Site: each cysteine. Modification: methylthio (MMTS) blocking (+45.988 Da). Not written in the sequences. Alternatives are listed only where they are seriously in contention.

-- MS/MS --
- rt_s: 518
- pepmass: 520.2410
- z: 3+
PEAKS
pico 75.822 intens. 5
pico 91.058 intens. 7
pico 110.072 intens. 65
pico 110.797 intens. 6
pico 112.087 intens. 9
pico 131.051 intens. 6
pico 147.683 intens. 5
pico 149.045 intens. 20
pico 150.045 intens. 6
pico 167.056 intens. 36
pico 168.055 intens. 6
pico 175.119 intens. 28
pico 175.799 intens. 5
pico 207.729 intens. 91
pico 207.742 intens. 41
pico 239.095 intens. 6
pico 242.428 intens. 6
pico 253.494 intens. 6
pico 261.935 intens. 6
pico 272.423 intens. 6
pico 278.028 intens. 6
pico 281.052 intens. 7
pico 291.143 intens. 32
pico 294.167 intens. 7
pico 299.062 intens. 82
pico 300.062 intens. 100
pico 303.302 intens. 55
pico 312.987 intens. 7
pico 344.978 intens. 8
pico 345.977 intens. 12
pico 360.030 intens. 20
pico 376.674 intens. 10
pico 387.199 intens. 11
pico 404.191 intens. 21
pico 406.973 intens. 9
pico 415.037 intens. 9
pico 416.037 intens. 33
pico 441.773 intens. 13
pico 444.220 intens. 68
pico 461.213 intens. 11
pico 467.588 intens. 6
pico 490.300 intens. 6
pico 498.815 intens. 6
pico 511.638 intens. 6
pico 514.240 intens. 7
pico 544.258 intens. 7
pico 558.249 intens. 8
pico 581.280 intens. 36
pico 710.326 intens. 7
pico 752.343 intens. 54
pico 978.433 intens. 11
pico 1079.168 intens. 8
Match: RHEQSGGPEHGPDR
Est. probability: 99%
Other contenders: none found
Chemical formula: C62H95N25O23
Share of listed intensity explained: 37%
Cleavages seen: 8 of 13
Source protein: pre-mRNA 3' end processing protein WDR33 (Wdr33, Q8K4P0)
Protein positions: 968-981
Organism: Mus musculus
Neutral mass: 1557.701 Da
Interpreted peaks: H immonium (110.07), R-NH3 immonium (112.09), y1 (175.12), y5^2 (291.14), b2 (294.17), b7^2 (376.67), y3 (387.20), y7^2 (404.19), y4 (444.22), y9^2 (461.21), prec-H2O^3 (514.24), b10^2 (558.25), y5 (581.28), y6 (710.33), b7 (752.34), b9 (978.43)

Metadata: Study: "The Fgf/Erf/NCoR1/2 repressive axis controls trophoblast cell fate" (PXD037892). Material from Mus musculus was analysed. Sample conditions: strain: TSGFP trophoblast stem cell line; material: trophoblast stem cells; genotype: Tbl1x-3xFlag overexpression; treatment: PD0325901; dose: 3 µM; extract: anti-FLAG co-immunoprecipitation of nuclear extract, on-bead digest; method: Q Exactive HF. Peptides were produced with trypsin as the protease. Fragment ions were generated by HCD.